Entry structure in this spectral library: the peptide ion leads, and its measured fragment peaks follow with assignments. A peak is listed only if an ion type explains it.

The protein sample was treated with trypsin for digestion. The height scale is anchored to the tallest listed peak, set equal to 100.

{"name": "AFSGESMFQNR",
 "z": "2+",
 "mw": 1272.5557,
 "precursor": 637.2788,
 "x": [492.2015, 547.2617, 564.2850, 695.3273, 710.2757, 782.3513, 911.4103, 968.4178, 1055.4578],
 "h": [29, 12, 100, 61, 28, 28, 16, 12, 53],
 "ann": ["b_5", "y_4-NH3", "y_4", "y_5", "b_7", "y_6", "y_7", "y_8", "y_9"]}
Assignment confidence: confident, 99%

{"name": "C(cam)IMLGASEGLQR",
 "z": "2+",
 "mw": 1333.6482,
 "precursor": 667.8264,
 "x": [246.1220, 274.1166, 303.1760, 373.1854, 377.1615, 387.1463, 405.1559, 473.2782, 490.2502, 518.2405, 584.3160, 602.3278, 689.3499, 733.3271, 760.3951, 800.4010, 817.4103, 930.4948, 1014.4629, 1061.5410, 1334.6467],
 "h": [20, 6, 10, 9, 9, 8, 62, 7, 5, 20, 20, 8, 18, 3, 22, 5, 100, 40, 4, 13, 45],
 "ann": ["a_2", "b_2", "y_2", "int. MLGA", "a_3", "b_3-H2O", "b_3", "y_4", "a_4", "b_4", "y_5-H2O", "y_5", "y_6", "b_7", "y_7", "y_8-NH3", "y_8", "y_9", "b_10-H2O", "y_10", "precursor"]}
Assignment confidence: confident, 99%

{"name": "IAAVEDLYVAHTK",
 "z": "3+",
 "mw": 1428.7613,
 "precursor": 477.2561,
 "x": [242.1469, 248.1554, 256.1594, 263.1348, 300.1511, 308.1679, 310.1468, 327.2382, 344.1411, 355.2256, 367.2024, 371.1875, 385.2142, 409.2169, 415.1758, 438.2423, 456.2499, 457.2236, 484.2702, 491.2464, 521.2213, 529.2643, 529.7677, 537.3088, 555.3206, 571.3024, 581.2886, 587.8032, 599.2979, 614.3187, 614.8195, 684.3881, 700.3723, 712.3875, 718.3828, 813.4593, 831.4695, 946.4946, 1075.5345, 1245.6345, 1316.6791],
 "h": [6, 12, 12, 3, 10, 5, 7, 4, 26, 6, 11, 9, 37, 4, 13, 5, 60, 5, 5, 7, 3, 9, 11, 16, 100, 8, 3, 9, 24, 3, 4, 3, 7, 4, 74, 4, 23, 31, 41, 16, 10],
 "ann": ["int. AAV", "y_2", "b_3", "int. YV", "int. AVE", "int. VAH", "int. AHT", "a_4", "int. VED", "b_4", "y_3-H2O", "int. AAVE", "y_3", "int. VAHT", "int. AVED", "y_4-H2O", "y_4", "int. VEDL", "b_5", "int. DLYV", "int. EDLY", "y_9-H2O^2", "y_9-NH3^2", "y_5-H2O", "y_5", "a_6", "b_6-H2O", "y_10^2", "b_6", "y_11-H2O^2", "y_11-NH3^2", "a_7", "y_6-H2O", "b_7", "y_6", "y_7-H2O", "y_7", "y_8", "y_9", "y_11", "y_12"]}
Assignment confidence: confident, 99%

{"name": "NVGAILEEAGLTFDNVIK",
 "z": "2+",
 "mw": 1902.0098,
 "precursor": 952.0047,
 "x": [271.1374, 342.1738, 371.1885, 427.2637, 438.2282, 455.2578, 473.3031, 485.2604, 540.3448, 551.3146, 568.3399, 588.3320, 669.3882, 679.3721, 680.3558, 697.3859, 735.4030, 809.3993, 826.4255, 836.4487, 845.4481, 880.4274, 897.4650, 954.4874, 1006.5546, 1077.5903, 1206.6322, 1335.6863, 1448.7483, 1903.0084],
 "h": [3, 34, 3, 6, 5, 36, 7, 2, 6, 11, 31, 11, 5, 3, 5, 23, 22, 5, 14, 38, 4, 3, 19, 12, 24, 11, 3, 10, 3, 100],
 "ann": ["b_3", "b_4", "int. EAGL", "a_5", "b_5-NH3", "b_5", "y_4", "int. ILEE", "a_6", "b_6-NH3", "b_6", "y_5", "a_7", "b_7-H2O", "b_7-NH3", "b_7", "y_6", "b_8-NH3", "b_8", "y_7", "y_16^2", "b_9-NH3", "b_9", "b_10", "y_9", "y_10", "y_11", "y_12", "y_13", "precursor"]}
Assignment confidence: confident, 99%